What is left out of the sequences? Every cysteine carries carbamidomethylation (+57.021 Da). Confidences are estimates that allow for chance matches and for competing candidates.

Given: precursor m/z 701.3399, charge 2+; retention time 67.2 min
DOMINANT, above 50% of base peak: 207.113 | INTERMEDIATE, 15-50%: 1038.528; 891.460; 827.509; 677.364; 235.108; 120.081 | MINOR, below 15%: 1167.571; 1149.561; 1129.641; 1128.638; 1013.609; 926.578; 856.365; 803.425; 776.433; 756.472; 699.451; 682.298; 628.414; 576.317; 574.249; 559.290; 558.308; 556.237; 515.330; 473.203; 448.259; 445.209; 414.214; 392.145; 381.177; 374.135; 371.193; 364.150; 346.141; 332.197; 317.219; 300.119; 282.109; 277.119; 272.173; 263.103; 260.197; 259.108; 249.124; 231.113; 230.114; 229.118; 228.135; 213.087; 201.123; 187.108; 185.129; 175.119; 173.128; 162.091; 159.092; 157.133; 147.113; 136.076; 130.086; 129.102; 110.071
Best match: SFEFDVTQMGLK (near certain, 99%)
Modifications: none | Monoisotopic mass: 1400.6646 Da | Cleavages seen: 10 of 11 | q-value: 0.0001 | Precursor neutral mass: 1400.665 Da | Order taken from the database: S1-F2
Ion assignments: 120.081 -> imm F, 129.102 -> y1-H2O, 130.086 -> y1-NH3, 147.113 -> y1, 173.128 -> internal-VT-CO, 201.123 -> internal-VT, 207.113 -> a2, 230.114 -> internal-TQ, 235.108 -> b2, 249.124 -> internal-FE-CO, 259.108 -> internal-FE-H2O, 260.197 -> y2, 263.103 -> internal-FD, 277.119 -> internal-FE, 317.219 -> y3, 346.141 -> b3-H2O, 364.150 -> b3, 374.135 -> internal-EFD-H2O, 392.145 -> internal-EFD, 448.259 -> y4, 559.290 -> y5-NH3, 576.317 -> y5, 677.364 -> y6, 776.433 -> y7, 891.460 -> y8, 1038.528 -> y9, 1149.561 -> y10-H2O, 1167.571 -> y10

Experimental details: Digestion: trypsin. Instrument and fragmentation method: Orbitrap Exploris 480, HCD.